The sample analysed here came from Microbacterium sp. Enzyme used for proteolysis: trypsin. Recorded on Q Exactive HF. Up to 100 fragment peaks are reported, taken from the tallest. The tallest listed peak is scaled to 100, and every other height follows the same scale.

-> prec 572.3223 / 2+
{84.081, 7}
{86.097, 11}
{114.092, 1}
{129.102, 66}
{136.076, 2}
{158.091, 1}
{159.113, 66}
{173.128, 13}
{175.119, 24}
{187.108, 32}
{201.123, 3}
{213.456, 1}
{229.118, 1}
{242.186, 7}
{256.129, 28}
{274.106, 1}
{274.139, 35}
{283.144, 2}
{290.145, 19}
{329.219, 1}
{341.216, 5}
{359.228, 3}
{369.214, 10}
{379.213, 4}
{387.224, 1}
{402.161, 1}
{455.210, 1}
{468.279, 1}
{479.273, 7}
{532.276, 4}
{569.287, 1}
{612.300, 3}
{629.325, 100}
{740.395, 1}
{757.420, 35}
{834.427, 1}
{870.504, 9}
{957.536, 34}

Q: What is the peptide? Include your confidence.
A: SVSIKPLEDR
Estimated confidence: 99%
Other possibilities: none in contention

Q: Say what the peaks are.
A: 84.081 -> imm K-NH3; 86.097 -> imm L/I; 158.091 -> y1-NH3; 159.113 -> a2; 173.128 -> internal SI-CO; 175.119 -> y1; 187.108 -> b2; 201.123 -> internal SI; 242.186 -> internal IK; 256.129 -> b3-H2O; 274.139 -> b3; 290.145 -> y2; 329.219 -> internal SIK; 359.228 -> a4; 369.214 -> b4-H2O; 379.213 -> y6++; 387.224 -> b4; 402.161 -> y3-NH3; 468.279 -> internal KPLE; 479.273 -> y8++; 532.276 -> y4; 612.300 -> y5-NH3; 629.325 -> y5; 740.395 -> y6-NH3; 757.420 -> y6; 870.504 -> y7; 957.536 -> y8